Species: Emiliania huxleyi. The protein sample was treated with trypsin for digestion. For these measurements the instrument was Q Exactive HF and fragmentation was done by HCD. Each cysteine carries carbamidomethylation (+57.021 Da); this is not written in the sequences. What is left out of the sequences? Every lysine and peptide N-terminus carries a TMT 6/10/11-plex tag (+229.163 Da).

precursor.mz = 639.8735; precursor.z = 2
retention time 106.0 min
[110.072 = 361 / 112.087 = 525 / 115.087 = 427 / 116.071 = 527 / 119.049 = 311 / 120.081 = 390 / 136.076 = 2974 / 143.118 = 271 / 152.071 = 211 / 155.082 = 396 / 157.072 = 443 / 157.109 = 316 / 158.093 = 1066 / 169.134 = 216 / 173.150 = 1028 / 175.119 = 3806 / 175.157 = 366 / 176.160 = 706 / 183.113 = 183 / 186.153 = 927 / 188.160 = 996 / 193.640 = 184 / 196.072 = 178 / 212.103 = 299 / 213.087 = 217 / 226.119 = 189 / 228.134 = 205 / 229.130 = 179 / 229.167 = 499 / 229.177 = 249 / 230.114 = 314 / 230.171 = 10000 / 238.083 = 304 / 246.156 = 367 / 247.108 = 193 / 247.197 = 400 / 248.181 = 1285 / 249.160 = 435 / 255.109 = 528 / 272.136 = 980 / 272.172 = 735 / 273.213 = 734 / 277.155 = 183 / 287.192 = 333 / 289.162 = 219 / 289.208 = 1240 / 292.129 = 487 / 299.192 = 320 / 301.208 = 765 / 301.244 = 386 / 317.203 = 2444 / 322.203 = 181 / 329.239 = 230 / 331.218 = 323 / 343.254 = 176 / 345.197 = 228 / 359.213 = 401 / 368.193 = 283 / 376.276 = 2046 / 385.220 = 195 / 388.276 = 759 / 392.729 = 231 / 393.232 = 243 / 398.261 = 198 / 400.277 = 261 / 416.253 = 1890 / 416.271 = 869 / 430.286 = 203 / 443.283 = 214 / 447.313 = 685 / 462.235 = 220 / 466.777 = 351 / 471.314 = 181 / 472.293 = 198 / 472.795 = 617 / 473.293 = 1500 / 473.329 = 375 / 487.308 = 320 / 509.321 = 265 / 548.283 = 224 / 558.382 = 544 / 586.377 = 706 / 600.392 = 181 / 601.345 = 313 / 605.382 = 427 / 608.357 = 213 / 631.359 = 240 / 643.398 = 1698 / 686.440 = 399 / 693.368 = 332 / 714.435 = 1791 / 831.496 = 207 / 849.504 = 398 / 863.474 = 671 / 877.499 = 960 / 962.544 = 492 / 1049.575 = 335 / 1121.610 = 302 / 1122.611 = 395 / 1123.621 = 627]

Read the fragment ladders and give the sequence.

Precursor m/z = 639.8735, charge = 2+, neutral mass = 1277.732 Da.

y series, reading in from the C-terminus, initial value water plus a proton (19.018):
y1 175.119: +156.101 = R
y2 289.162: +114.043 = N
y? 693.368: +404.206 = an unread stretch
y? 863.474: +170.106 = possibly A + V, or G + L/I (order not shown)
y? 962.544: +99.070 = V
From the final y ion to the full peptide (MH+): 316.20 = S with the terminal +229.16

From the N-terminus, the b series, with one proton (1.007) as its origin:
b1 317.203: +316.196 = S with the terminal +229.16
b2 416.271: +99.068 = V
b3 473.293: +57.022 = G
b4 586.377: +113.084 = L/I
b5 643.398: +57.021 = G
b6 714.435: +71.037 = A
b7 877.499: +163.064 = Y
Beyond the last b ion, up to the whole peptide (MH+, less water): 383.23 = an unread stretch

Given the precursor mass, the b ion at 877.499 and the y ion at 289.162 break bonds that are 113.09 apart: L/I

The peptide assignment is SVGIGAYINR, for which the calculated mass is 1277.729 Da. Telling L from I takes more than these masses.

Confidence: 99%
Ion assignments: imm R-NH3 = 112.09, imm Y = 136.08, y1-H2O = 157.11, y1-NH3 = 158.09, y1 = 175.12, internal-GIG = 228.13, tag ion = 230.17, y2-NH3 = 272.14, y2 = 289.16, a1 = 289.21, internal-GAY = 292.13, b1 = 317.20, y3-NH3 = 385.22, a2 = 388.28, b2-H2O = 398.26, b2 = 416.27, internal-AYIN = 462.24, b3 = 473.29, y4-NH3 = 548.28, a4 = 558.38, b4 = 586.38, precursor-NH3^2+ = 631.36, b5 = 643.40, a6 = 686.44, y6 = 693.37, b6 = 714.44, a7 = 849.50, y8 = 863.47, b7 = 877.50, y9 = 962.54